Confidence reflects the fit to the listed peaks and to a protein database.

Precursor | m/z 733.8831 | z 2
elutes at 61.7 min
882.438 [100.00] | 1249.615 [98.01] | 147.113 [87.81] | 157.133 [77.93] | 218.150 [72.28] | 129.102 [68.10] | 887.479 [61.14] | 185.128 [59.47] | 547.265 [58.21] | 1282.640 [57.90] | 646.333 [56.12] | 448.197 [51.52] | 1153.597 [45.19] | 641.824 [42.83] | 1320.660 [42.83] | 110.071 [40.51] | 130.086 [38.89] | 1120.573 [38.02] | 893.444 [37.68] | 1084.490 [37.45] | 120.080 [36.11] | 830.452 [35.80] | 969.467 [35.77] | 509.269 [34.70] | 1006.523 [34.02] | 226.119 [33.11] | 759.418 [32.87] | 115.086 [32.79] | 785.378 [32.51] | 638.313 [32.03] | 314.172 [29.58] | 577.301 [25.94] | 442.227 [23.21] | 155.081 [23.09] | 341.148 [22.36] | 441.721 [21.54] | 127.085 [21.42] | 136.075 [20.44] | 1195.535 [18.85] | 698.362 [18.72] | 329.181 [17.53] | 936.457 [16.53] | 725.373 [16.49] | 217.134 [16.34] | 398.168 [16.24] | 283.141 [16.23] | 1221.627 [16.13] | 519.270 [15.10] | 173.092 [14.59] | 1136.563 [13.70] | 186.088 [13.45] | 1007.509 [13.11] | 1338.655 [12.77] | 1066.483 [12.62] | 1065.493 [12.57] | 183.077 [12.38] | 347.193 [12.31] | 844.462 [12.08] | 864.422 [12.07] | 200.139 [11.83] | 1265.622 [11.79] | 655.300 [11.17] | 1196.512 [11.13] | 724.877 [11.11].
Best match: ALEFLNRFEEAK, 0.99
Mods: none
Elemental formula: C67H103N17O20
Calculated monoisotopic mass: 1465.7565 Da
Precursor mass error: -3.3 ppm
Intensity explained: 53%
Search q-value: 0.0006
Precursor neutral mass: 1465.752 Da
Peptide ends: one end was not made by the enzyme
Matched peaks: 1249.62 -> b(10)+, 147.11 -> y(1)+, 157.13 -> a(2)+, 218.15 -> y(2)+, 129.10 -> y(1)-H2O+, 185.13 -> b(2)+, 547.27 -> internal-NRFE, 1282.64 -> y(10)+, 1153.60 -> y(9)+, 641.82 -> y(10)++, 1320.66 -> b(11)+, 130.09 -> y(1)-NH3+, 1120.57 -> b(9)+, 893.44 -> y(7)+, 120.08 -> imm. F, 1006.52 -> y(8)+, 314.17 -> b(3)+, 577.30 -> y(9)++, 698.36 -> y(11)++, 329.18 -> y(3)-H2O+, 725.37 -> prec-NH3++, 1221.63 -> a(10)+, 1136.56 -> y(9)-NH3+, 347.19 -> y(3)+, 844.46 -> b(7)+, 200.14 -> y(2)-H2O+, 1265.62 -> y(10)-NH3+, 724.88 -> prec-H2O++

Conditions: Species listed for the study: Homo sapiens and Mus musculus. The sample: strain: C57BL/6; material: cerebellum; genotype: wild type; extract: whole tissue lysate (8 M urea); method: Orbitrap Exploris 480. The proteins were cleaved with trypsin. The spectra were recorded with HCD fragmentation.